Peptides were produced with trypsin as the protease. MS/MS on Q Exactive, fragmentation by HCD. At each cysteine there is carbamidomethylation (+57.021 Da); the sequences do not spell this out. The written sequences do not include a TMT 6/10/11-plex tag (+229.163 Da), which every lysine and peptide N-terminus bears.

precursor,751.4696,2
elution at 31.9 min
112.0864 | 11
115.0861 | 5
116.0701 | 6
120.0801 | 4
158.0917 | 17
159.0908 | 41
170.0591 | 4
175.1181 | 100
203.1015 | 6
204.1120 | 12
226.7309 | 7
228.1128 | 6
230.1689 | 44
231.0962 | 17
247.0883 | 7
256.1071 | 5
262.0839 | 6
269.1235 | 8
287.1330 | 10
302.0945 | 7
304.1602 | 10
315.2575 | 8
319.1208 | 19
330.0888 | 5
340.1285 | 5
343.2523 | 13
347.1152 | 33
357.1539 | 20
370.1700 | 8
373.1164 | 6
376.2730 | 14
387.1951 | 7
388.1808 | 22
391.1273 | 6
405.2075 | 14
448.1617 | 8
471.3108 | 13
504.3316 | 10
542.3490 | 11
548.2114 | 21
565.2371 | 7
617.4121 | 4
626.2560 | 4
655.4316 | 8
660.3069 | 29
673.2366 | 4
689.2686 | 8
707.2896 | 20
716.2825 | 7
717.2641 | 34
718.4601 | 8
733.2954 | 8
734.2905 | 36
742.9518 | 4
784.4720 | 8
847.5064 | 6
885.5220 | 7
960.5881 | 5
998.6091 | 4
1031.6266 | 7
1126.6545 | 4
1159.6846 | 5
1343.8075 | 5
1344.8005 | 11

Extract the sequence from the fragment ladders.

A neutral mass of 1500.925 Da follows from the precursor at m/z 751.4696 with charge 2+.

y series, C-terminal end first, starting from the mass of water plus a proton (19.018):
y1 376.2730: +357.2552 = K(+229.16)
y2 504.3316: +128.0586 = Q
y3 617.4121: +113.0805 = L/I
y4 718.4601: +101.0480 = T
y5 847.5064: +129.0463 = E
y6 960.5881: +113.0817 = L/I
y7 1031.6266: +71.0385 = A
y8 1159.6846: +128.0580 = Q
How far from the last y ion to MH+? 342.25 = L/I with the terminal +229.16

b fragments, read from the N-terminus, starting with one proton (1.007):
b1 343.2523: +342.2450 = L/I with the terminal +229.16
b2 471.3108: +128.0585 = Q
b3 542.3490: +71.0382 = A
b4 655.4316: +113.0826 = L/I
b5 784.4720: +129.0404 = E
b6 885.5220: +101.0500 = T
b7 998.6091: +113.0871 = L/I
b8 1126.6545: +128.0454 = Q
Last b ion to whole peptide (MH+, less water): 357.27 = K(+229.16)

Spectrum assigned to LQALETLQK (calc. 1500.928 Da). Telling L from I takes more than these masses.

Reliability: very high
Assignments:
intact tag	230.1689
a(1)	315.2575
b(1)	343.2523
y(1)	376.2730
b(2)	471.3108
y(2)	504.3316
b(3)	542.3490
y(3)	617.4121
b(4)	655.4316
y(4)	718.4601
precursor-NH3^2	742.9518
b(5)	784.4720
y(5)	847.5064
b(6)	885.5220
y(6)	960.5881
b(7)	998.6091
y(7)	1031.6266
b(8)	1126.6545
y(8)	1159.6846